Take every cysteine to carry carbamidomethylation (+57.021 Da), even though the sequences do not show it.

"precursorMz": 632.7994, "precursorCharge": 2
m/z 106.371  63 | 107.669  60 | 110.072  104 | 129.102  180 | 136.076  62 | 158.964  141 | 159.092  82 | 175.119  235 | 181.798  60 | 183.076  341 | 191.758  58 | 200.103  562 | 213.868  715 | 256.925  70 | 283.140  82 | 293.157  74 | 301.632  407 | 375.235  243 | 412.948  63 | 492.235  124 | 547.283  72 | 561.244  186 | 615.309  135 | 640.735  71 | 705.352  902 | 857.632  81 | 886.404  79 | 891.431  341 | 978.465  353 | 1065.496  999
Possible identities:
  AQSSWGTGDSIR - confident, 99%
Modified residues: none
Molecular formula: C52H81N17O20
Error: -0.1 ppm
Share of listed intensity explained: 59%
Bond coverage: 7 of 11
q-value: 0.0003
Precursor neutral mass: 1263.584 Da
Order taken from the database: A1-Q2, G6-T7, G8-D9, S10-I11
Fragment assignments:
175.119	y1
375.235	y3
547.283	y5
705.352	y7
891.431	y8
978.465	y9
1065.496	y10
200.103	b2
183.076	b2-NH3
159.092	Imm-W

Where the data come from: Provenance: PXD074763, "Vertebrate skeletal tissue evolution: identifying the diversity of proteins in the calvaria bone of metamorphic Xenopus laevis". Sampled organism(s): Xenopus laevis. Sample conditions: material: calvaria bone (frontoparietal); time: stage NF60 (metamorphic tadpole). Digest: trypsin. What were the spectra measured on? Q Exactive HF-X. Processing: isotope clusters collapsed and converted to charge 1; other peaks left as measured.